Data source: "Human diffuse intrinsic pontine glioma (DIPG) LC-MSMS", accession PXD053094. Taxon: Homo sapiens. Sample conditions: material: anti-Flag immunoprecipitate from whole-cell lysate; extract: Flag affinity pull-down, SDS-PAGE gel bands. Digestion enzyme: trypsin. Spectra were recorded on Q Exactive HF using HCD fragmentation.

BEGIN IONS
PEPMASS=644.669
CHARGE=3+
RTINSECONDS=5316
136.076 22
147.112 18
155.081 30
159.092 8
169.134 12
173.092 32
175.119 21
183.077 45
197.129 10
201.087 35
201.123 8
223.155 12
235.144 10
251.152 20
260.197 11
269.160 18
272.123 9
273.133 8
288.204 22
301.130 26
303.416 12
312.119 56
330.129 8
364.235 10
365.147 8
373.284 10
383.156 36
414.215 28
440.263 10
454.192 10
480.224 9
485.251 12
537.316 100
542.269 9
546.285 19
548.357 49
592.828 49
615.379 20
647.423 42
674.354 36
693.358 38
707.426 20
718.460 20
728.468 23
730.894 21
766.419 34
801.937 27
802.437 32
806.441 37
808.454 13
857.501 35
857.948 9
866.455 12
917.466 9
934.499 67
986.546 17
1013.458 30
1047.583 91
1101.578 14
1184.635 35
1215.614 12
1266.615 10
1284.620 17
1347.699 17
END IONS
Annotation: 175.119 y1 +R | 288.204 y2 +L | 546.285 y4 +EE | 693.358 y5 +F | 806.441 y6 +L | 934.499 y7 +Q | 1047.583 y8 +L | 1184.635 y9 +H | 592.828 y9^2 | 1347.699 y10 +Y | 674.354 y10^2 | 730.894 y11^2 +I | 766.419 y12^2 +A | 801.937 y13^2 +A | 866.455 y14^2 +E | 201.087 b2 +EA | 330.129 b3 +E | 917.466 y7-NH3 | 857.948 y14-NH3^2 | 183.077 b2-H2O | 312.119 b3-H2O | 383.156 b4-H2O | 454.192 b5-H2O | 173.092 a2 | 223.155 HL-CO internal | 251.152 HL internal | 272.123 AEA internal | 273.133 YH-CO internal | 301.130 YH internal | 414.215 IYH internal | 485.251 AIYH internal | 542.269 YHLQ internal | 136.076 imm Y | 802.437 y13^2 13C
Top hit: EAEAAIYHLQLFEELR, secure, 99%
Chemical formula: C88H134N22O27
Calculated mass: 1930.9789 Da
Share of listed intensity explained: 61%
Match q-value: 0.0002
From protein: Pyruvate kinase PKM (PKM, P14618)
Protein positions: 384-399
Protein's organism: Homo sapiens
Observed mass: 1930.985 Da
Residues whose order the peaks leave open: E1-A2